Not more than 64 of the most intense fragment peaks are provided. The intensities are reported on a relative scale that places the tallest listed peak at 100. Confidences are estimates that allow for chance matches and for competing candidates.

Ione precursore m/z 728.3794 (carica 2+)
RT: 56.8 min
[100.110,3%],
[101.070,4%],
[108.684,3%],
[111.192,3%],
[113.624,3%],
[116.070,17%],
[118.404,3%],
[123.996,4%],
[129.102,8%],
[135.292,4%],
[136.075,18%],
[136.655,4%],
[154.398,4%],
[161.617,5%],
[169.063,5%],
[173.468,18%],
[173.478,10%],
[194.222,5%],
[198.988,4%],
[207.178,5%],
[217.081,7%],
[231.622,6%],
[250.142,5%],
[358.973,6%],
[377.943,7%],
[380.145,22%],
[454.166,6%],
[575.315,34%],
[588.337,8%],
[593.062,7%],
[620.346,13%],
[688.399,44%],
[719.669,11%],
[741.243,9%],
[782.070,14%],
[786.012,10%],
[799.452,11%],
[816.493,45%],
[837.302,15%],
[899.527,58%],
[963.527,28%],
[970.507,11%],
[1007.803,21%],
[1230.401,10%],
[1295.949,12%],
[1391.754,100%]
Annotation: 899.527: y8-CH4SO; 816.493: y7; 688.399: y6; 575.315: y5; 963.527: y8; 380.145: b3; 136.075: Y immonium; 620.346: y10(2+); 217.081: b2
Peptide: TDYLM[Oxidation]KILTERG
Probability correct: 0.99
PTMs: oxidation on M5 | Calculated mass: 1454.7439 Da | Share of listed intensity explained: 42% | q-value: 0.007 | Precursor neutral mass: 1454.744 Da

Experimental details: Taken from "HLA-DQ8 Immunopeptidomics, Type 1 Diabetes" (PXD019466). The material is from Homo sapiens. Cells lysed, HLA-DQ purified with anti-DQ antibody (SPV-L3), peptides eluted with acetic acid, RP-HPLC fractionated, concatenated fractions analysed by nanoLC on Orbitrap Fusion, data-dependent acquisition. Sample details: material: B lymphoblastoid cells (EBV-transformed), HLA-DQ8 immunopurified peptides; extract: anti-HLA-DQ immunoaffinity, acid elution. The spectra come from peptides that were not subjected to protease digestion. MS used: Orbitrap Fusion.